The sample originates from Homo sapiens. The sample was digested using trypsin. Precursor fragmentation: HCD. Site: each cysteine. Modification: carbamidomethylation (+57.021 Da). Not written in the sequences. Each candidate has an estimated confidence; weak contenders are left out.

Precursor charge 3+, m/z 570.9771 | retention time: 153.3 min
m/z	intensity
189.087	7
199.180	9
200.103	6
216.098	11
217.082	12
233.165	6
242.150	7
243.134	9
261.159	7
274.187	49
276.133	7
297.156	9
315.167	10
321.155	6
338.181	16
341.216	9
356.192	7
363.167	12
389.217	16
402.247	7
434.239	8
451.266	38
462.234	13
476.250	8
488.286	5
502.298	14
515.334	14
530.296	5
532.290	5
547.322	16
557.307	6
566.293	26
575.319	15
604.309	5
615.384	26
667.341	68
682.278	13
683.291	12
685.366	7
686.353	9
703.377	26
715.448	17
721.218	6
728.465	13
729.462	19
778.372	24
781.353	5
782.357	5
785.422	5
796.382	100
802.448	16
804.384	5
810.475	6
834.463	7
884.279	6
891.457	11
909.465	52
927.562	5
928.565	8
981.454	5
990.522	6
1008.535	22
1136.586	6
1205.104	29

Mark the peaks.
189.09 → int(TD-28)
216.10 → int(SQ)
217.08 → int(TD)
233.17 → int(FL-28)
242.15 → int(LQ)
243.13 → int(LE)
261.16 → int(FL)
276.13 → int(QF)
297.16 → b3-18
315.17 → b3
321.16 → y2-17
338.18 → y2
341.22 → int(LQV)
363.17 → int(SQF)
389.22 → int(QFL)
434.24 → y3-17
451.27 → y3
462.23 → b4
476.25 → int(SQFL)
488.29 → int(FLQV)
547.32 → a5
557.31 → b5-18
566.29 → y4
575.32 → b5
667.34 → y5
685.37 → b6-18
686.35 → b6-17
703.38 → b6
778.37 → y6-18
785.42 → b7-17
796.38 → y6
802.45 → b7
891.46 → y7-18
909.47 → y7
990.52 → y8-18
1008.54 → y8
1136.59 → y9

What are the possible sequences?
VSQFLQVLETDLYR 0.99

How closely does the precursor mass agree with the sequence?
A theoretical m/z of 570.9736 puts the error at +6.2 ppm.

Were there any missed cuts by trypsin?
Count: 0.

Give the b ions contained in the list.
b3, b4, b5, b6 and b7.